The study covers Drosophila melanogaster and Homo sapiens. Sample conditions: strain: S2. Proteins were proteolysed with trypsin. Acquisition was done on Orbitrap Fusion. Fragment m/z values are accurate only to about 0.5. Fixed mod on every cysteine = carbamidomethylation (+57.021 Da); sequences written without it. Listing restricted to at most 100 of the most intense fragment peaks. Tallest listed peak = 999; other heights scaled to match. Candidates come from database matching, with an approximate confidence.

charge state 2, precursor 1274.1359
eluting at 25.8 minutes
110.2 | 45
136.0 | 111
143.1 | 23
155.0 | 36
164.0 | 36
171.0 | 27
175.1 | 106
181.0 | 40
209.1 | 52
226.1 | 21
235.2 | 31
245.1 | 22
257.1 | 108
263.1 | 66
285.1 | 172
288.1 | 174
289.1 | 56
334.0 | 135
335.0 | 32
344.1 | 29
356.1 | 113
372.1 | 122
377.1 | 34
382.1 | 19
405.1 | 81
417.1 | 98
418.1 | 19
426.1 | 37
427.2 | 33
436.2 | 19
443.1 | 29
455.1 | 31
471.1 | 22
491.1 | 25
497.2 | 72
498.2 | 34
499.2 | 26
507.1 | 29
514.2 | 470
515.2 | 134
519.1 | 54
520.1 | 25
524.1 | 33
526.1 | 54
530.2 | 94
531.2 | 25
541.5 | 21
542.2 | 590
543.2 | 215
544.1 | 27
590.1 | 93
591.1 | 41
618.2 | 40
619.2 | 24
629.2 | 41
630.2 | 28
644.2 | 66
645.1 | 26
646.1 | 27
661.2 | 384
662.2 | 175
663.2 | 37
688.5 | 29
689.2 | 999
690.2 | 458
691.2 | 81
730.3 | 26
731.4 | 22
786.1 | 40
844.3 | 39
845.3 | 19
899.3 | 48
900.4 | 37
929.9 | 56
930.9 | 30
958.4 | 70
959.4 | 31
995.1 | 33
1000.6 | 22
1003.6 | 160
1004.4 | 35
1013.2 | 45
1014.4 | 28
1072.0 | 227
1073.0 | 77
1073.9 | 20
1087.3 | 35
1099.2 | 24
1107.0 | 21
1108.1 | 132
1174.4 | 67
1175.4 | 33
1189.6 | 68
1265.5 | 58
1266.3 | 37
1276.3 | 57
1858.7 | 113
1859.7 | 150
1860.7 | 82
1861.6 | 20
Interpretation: AVYAHFPINCVTSENNTVIEIR, 0.99
Modified residues: only the fixed ones
Precursor mass error: -0.6 ppm
Explained intensity: 62%
Backbone bonds with an ion: 16 of 21
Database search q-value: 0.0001
Protein's organism: Drosophila melanogaster
Measured neutral mass: 2546.257 Da
Fragment ions:
- 136.0: imm. Y
- 143.1: a2
- 171.0: b2
- 175.1: y1
- 288.1: y2
- 334.0: b3
- 377.1: a4
- 405.1: b4
- 417.1: y3
- 418.1: y3+i
- 514.2: a5
- 524.1: b5-18
- 530.2: y4
- 531.2: y4+i
- 542.2: b5
- 543.2: b5+i
- 629.2: y5
- 661.2: a6
- 689.2: b6
- 690.2: b6+i
- 730.3: y6
- 844.3: y7
- 845.3: y7+i
- 899.3: b8
- 929.9: y16(2+)
- 958.4: y8
- 959.4: y8+i
- 1003.6: y17(2+)
- 1072.0: y18(2+)
- 1087.3: y9
- 1174.4: y10
- 1175.4: y10+i
- 1858.7: y16
- 1859.7: y16+i